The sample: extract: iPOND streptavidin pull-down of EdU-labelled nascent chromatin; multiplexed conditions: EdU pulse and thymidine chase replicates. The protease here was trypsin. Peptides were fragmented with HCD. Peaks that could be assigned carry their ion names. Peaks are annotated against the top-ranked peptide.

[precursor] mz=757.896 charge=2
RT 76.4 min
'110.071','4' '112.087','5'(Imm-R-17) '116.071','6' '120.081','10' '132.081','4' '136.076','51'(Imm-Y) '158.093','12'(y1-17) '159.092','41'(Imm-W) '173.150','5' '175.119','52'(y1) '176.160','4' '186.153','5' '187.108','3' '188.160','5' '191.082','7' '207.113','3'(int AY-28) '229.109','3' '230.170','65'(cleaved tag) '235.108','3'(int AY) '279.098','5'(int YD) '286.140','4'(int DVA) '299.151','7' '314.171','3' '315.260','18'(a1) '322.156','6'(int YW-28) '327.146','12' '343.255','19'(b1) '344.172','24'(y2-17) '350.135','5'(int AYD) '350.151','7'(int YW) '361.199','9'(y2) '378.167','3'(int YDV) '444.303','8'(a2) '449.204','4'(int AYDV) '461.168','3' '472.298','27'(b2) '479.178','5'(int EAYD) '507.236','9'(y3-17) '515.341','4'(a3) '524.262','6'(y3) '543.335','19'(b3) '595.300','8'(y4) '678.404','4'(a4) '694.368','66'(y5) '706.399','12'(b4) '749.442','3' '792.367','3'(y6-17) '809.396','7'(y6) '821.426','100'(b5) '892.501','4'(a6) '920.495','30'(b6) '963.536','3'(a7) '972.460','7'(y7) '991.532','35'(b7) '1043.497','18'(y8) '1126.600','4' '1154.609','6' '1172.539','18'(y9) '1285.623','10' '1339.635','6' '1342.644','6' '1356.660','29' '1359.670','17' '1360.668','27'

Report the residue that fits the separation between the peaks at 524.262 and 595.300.
The difference is 71.038, which corresponds to alanine (A), residue mass 71.037.

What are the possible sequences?
#1 [+229.1629]-LEAYDVAYWR, probability 0.99

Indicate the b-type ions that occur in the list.
b1, b2, b3, b4, b5, b6 and b7.

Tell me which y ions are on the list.
y1, y2, y3, y4, y5, y6, y7, y8 and y9.